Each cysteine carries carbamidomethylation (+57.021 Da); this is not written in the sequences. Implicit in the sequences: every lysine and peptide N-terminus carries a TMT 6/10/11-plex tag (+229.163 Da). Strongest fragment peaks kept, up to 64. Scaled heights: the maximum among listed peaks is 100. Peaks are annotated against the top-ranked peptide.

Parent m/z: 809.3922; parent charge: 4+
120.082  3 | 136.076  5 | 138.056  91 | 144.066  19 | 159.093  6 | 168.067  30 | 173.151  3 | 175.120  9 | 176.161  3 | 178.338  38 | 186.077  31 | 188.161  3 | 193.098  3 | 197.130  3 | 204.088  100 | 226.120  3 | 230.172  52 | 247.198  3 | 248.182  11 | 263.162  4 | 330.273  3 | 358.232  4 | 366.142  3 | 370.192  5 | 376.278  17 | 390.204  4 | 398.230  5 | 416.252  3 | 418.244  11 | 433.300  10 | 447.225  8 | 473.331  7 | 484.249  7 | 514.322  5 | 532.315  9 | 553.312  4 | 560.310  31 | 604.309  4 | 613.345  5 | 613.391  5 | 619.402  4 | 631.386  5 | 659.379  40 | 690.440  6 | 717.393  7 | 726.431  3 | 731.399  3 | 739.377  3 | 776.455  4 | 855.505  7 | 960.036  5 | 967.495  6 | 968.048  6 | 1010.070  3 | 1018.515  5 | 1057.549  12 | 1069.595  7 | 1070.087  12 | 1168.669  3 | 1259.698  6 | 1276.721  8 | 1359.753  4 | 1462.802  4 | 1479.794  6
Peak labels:
y1 +K	376.278
y9	1276.721
b1 +C	390.204
b2 +G	447.225
b3 +L	560.310
b4 +V	659.379
b6 +PV	855.505
b9 +LAE	1168.669
y9-17	1259.698
a3	532.315
a4	631.386
HexNAc fragment	138.056
HexNAc fragment	144.066
HexNAc-2H2O	168.067
HexNAc-H2O	186.077
HexNAc	204.088
HexHexNAc	366.142
Y0^2	968.048
Y1^2	1069.595
int(VP)	197.130
imm(Y)	136.076
intact tag	230.172
Matches:
* CGLVPVLAENYN[Glycan:HexNAc4Hex3]K selected as M+1 - 0.90
Bonds covered: 7 of 12
Protein match: Serotransferrin (TF, P02787)
Position in protein: 421-433
Protein's organism: Homo sapiens
Observed mass: 3233.540 Da (M+1 peak)
Stretches of unproven order: P5-V6, L7-E9, N10-N12

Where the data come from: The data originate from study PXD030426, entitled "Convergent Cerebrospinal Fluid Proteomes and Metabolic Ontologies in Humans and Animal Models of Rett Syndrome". Species in the dataset: Homo sapiens and Rattus norvegicus. enzyme=trypsin. Instrument and fragmentation method: Orbitrap Fusion Lumos, HCD.